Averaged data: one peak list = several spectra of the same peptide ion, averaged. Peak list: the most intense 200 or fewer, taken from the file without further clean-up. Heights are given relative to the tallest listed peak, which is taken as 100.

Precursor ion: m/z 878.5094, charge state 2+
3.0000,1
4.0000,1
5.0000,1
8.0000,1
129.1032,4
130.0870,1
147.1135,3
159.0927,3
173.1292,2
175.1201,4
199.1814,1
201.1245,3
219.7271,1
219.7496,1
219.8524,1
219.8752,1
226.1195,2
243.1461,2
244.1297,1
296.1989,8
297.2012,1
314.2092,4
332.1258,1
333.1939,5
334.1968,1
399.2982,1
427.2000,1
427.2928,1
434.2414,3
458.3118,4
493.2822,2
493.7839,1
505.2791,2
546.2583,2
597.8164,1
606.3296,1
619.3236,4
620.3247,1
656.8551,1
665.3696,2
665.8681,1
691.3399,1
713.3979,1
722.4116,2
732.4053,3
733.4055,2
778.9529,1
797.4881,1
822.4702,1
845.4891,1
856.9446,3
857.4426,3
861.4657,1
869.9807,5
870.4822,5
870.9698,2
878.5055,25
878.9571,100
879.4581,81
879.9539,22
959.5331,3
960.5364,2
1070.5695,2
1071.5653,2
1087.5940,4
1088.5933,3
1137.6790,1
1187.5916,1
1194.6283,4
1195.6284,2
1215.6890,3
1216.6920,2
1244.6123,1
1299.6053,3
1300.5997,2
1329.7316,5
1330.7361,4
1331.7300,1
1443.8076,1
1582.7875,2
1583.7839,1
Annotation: 147.11 = y1 +K, 333.19 = y2 +W, 434.24 = y3 +T, 505.28 = y4 +A, 619.32 = y5 +N, 732.41 = y6 +I, 845.49 = y7 +I, 959.53 = y8 +N, 1087.59 = y9 +Q, 1215.69 = y10 +K, 1329.73 = y11 +N, 665.37 = y11(2+), 201.12 = b2 +LS, 314.21 = b3 +I, 427.29 = b4 +I, 797.49 = b7 +NKQ, 129.10 = y1-18, 130.09 = y1-17, 1070.57 = y9-17, 656.86 = y11-17(2+), 713.40 = y12-17(2+), 296.20 = b3-18, 173.13 = a2, 399.30 = a4, 878.51 = parent(2+), 243.15 = int. NK, 159.09 = imm(W), 297.20 = b3-18 13C, 334.20 = y2 13C, 620.32 = y5 13C, 665.87 = y11(2+) 13C, 733.41 = y6 13C, 960.54 = y8 13C, 1071.57 = y9-17 13C, 1088.59 = y9 13C, 1216.69 = y10 13C, 1330.74 = y11 13C, 1331.73 = y11 13C2
Peptide: LSIINKQNIINATWK (prob. 99%)
Bonds covered: 13 of 14

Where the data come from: The analysed material came from Escherichia coli. These are HCD spectra.